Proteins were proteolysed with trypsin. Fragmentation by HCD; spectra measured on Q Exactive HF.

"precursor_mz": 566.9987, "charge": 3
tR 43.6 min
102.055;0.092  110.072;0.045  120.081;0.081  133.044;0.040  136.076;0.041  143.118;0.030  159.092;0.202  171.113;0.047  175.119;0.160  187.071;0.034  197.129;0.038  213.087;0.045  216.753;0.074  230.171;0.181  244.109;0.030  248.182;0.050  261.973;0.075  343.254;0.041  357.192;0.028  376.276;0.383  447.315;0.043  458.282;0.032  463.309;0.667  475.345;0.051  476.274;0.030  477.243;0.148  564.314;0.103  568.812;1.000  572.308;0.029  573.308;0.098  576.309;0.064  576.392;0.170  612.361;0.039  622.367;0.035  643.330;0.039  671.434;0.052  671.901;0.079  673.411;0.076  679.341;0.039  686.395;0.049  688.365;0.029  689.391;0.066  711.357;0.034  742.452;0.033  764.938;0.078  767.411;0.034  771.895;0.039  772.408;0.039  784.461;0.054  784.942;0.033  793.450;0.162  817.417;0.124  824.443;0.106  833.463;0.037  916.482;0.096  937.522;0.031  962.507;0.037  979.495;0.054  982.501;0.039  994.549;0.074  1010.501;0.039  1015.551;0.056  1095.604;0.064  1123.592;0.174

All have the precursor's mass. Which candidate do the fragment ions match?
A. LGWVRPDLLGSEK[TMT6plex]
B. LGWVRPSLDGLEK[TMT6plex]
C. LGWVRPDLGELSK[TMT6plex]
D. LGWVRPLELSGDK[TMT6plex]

Result: C, LGWVRPDLGELSK[TMT6plex].

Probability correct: 0.99
Interpreted peaks: 102.055 [imm E], 143.118 [a(2)+], 159.092 [imm W], 171.113 [b(2)+], 230.171 [cleaved tag], 357.192 [b(3)+], 376.276 [y(1)+], 463.309 [y(2)+], 576.392 [y(3)+], 612.361 [b(5)+], 622.367 [y(9)++], 671.901 [y(10)++], 764.938 [y(11)++], 784.942 [y(12)-NH3++], 793.450 [y(12)++], 824.443 [b(7)+], 937.522 [b(8)+], 994.549 [b(9)+], 1123.592 [b(10)+]